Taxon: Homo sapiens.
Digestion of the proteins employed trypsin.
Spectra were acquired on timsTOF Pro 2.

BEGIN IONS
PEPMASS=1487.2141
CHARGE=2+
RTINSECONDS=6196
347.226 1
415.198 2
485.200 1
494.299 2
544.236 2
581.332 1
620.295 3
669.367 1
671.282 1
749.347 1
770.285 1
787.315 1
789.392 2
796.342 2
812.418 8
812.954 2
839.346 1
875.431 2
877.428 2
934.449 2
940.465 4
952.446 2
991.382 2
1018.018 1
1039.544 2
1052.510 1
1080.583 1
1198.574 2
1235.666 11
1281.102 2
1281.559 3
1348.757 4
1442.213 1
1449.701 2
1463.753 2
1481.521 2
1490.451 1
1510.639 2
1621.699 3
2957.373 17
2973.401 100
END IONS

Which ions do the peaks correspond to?
347.226 (y3), 415.198 (b3), 494.299 (y4), 581.332 (y5), 812.418 (y8), 839.346 (b7), 934.449 (b8-H2O), 940.465 (y9), 952.446 (b8), 1039.544 (y10), 1198.574 (y23++), 1235.666 (y12), 1281.559 (b11), 1348.757 (y13), 1463.753 (y14), 1510.639 (b13), 2973.401 (precursor)

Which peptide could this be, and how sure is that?
VWEYSSSIQNSDNDLPVVQGSSSFSLK
Probability: 99%